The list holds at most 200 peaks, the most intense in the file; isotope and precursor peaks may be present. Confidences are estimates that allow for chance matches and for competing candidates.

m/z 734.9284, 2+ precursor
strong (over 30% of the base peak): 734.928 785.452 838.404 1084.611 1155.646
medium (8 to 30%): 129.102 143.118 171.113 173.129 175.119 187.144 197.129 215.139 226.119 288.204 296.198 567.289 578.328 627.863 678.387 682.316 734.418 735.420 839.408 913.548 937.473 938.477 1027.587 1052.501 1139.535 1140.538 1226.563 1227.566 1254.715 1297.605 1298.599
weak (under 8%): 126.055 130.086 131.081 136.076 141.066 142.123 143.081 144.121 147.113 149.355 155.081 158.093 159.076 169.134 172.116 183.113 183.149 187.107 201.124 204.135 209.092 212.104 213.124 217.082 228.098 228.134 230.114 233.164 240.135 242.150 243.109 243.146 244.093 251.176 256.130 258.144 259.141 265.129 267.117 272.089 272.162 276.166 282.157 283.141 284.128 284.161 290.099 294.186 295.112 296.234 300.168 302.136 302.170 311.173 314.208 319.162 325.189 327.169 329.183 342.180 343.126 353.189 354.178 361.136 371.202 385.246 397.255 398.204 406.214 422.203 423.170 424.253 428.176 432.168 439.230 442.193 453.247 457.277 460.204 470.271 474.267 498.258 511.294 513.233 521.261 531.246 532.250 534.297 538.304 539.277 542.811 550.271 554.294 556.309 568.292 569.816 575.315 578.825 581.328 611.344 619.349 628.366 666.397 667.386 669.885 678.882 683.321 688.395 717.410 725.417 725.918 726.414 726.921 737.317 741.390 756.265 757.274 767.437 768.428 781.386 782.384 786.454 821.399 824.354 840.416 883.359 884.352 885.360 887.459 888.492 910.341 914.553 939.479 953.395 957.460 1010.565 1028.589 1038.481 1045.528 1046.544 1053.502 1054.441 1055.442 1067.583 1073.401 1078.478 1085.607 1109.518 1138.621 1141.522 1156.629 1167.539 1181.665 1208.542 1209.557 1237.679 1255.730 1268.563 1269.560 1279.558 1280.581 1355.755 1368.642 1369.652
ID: LTVAGNKPITGEIR
Reliability: very strong, 99%
Modified residues: none; Formula: C64H113N19O20; Monoisotopic mass: 1467.8409 Da; Error: +0.9 ppm; Share of listed intensity explained: 52%; Bonds covered: 12 of 13; Measured neutral mass: 1467.842 Da; Order taken from the database: G11-E12
Interpreted peaks: [(131.081, "internal TG-CO"), (141.066, "internal TG-H2O"), (143.118, "internal VA-CO"), (144.121, "internal VA-CO+i"), (158.093, "y1-NH3"), (159.076, "internal TG"), (171.113, "internal VA"), (172.116, "internal VA+i"), (173.129, "internal TV-CO"), (175.119, "y1"), (183.113, "internal TV-H2O"), (187.144, "a2"), (197.129, "b2-H2O"), (201.124, "internal TV"), (215.139, "b2"), (228.134, "internal VAG"), (243.109, "internal AGN"), (243.146, "internal NK"), (272.162, "internal TVA"), (288.204, "y2"), (296.198, "b3-H2O"), (300.168, "internal GNK"), (314.208, "b3"), (329.183, "internal TVAG"), (342.180, "internal VAGN"), (371.202, "internal AGNK"), (385.246, "b4"), (424.253, "b5-H2O"), (457.277, "y8^2"), (474.267, "y4"), (498.258, "internal PITGE"), (534.297, "y10-NH3^2"), (538.304, "b6-H2O"), (539.277, "b6-NH3"), (542.811, "y10^2"), (556.309, "b6"), (569.816, "y11-NH3^2"), (575.315, "y5"), (578.328, "y11^2"), (578.825, "y11^2+i"), (611.344, "internal PITGEI"), (619.349, "y12-NH3^2"), (627.863, "y12^2"), (628.366, "y12^2+i"), (666.397, "b7-H2O"), (678.387, "y13^2"), (688.395, "y6"), (725.918, "precursor-H2O^2"), (726.414, "precursor-NH3^2"), (726.921, "precursor-NH3^2+i"), (734.928, "precursor^2"), (767.437, "y7-H2O"), (768.428, "y7-NH3"), (785.452, "y7"), (786.454, "y7+i"), (913.548, "y8"), (914.553, "y8+i"), (1010.565, "y9-NH3"), (1027.587, "y9"), (1028.589, "y9+i"), (1067.583, "y10-NH3"), (1084.611, "y10"), (1085.607, "y10+i"), (1138.621, "y11-NH3"), (1155.646, "y11"), (1254.715, "y12"), (1355.755, "y13")]

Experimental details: Sample details: organism: Meandrina meandrites; material: coral nubbin (tissue with skeleton). Enzymatic digestion was performed using trypsin. The instrument in this experiment was Orbitrap Fusion Lumos.